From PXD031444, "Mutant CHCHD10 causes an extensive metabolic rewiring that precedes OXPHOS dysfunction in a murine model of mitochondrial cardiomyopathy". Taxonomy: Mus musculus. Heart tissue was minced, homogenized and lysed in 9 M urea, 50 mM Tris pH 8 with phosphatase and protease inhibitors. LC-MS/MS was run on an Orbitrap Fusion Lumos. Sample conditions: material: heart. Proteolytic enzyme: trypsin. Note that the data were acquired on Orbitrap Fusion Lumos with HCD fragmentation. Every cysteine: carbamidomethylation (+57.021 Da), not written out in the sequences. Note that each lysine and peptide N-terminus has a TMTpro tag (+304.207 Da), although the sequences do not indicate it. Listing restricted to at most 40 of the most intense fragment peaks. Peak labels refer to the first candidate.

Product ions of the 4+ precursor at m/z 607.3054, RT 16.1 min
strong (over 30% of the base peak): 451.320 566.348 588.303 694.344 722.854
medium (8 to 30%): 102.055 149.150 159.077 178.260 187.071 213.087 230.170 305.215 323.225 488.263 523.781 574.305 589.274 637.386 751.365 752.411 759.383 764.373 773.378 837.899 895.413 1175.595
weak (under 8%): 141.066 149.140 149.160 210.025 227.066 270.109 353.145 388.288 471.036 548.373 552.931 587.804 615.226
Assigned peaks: 451.320 y1 +K | 566.348 y2 +D | 637.386 y3 +A | 752.411 y4 +D | 488.263 b5^2+ | 523.781 b6^2+ +A | 1175.595 b7 +E | 588.303 b7^2+ | 694.344 b9^2+ +PD | 722.854 b10^2+ +G | 773.378 b11^2+ +T | 837.899 b12^2+ +E | 895.413 b13^2+ +D | 764.373 b11-18^2+ | 141.066 int(GT-18) | 159.077 int(GT) | 187.071 int(DA) | 213.087 int(PD) | 270.109 int(PDG) | 615.226 int(PDGTED) | 102.055 imm(E) | 305.215 intact tag
Best candidate: QREEQAEPDGTEDADK (secure, 99%)
PTMs: only the fixed ones | Formula: C87[13C]14H162N24[15N]4O40 | Calculated mass: 2425.1854 Da | Bonds covered: 10 of 15 | Source protein: Myosin-6 (Myh6, Q02566) | Position in protein: 369-384 | Organism: Mus musculus | Measured neutral mass: 2425.192 Da | Order not fixed by the main ion series: Q1-Q5, P8-D9